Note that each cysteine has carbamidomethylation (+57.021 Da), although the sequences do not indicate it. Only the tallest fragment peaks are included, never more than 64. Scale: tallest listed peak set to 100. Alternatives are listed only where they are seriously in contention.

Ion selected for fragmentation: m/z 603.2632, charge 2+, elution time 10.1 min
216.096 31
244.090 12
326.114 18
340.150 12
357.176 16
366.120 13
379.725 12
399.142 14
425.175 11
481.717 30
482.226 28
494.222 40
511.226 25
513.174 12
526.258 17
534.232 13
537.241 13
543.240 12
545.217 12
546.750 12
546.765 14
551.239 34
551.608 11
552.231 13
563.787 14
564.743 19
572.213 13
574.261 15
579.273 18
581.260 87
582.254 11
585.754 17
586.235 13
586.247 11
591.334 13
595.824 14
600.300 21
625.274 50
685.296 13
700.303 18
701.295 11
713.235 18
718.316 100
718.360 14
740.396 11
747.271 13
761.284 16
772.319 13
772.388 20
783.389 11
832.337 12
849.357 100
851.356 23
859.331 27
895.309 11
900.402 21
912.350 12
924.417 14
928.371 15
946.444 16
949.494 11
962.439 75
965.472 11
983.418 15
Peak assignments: 216.096 [a2]; 244.090 [b2]; 340.150 [b3-NH3]; 357.176 [b3]; 481.717 [y8++]; 494.222 [y4]; 537.241 [y9-H2O++]; 581.260 [y5]; 625.274 [b5]; 700.303 [y6-H2O]; 701.295 [y6-NH3]; 718.316 [y6]; 832.337 [y7-NH3]; 849.357 [y7]; 928.371 [b8]; 962.439 [y8]
First choice: NEIMHSSEMK (0.99)
PTMs: none
Chemical formula: C48H80N14O18S2
Precursor error: -8.1 ppm
Bonds covered: 6 of 9
Protein's organism: Homo sapiens
Precursor neutral mass: 1204.512 Da
Order taken from the database: N1-E2, S7-E8, M9-K10

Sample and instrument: Species: Homo sapiens. Sample conditions: material: esophagogastric junction tissue. Digest: trypsin. The mass spectrometer used for acquisition was autoflex.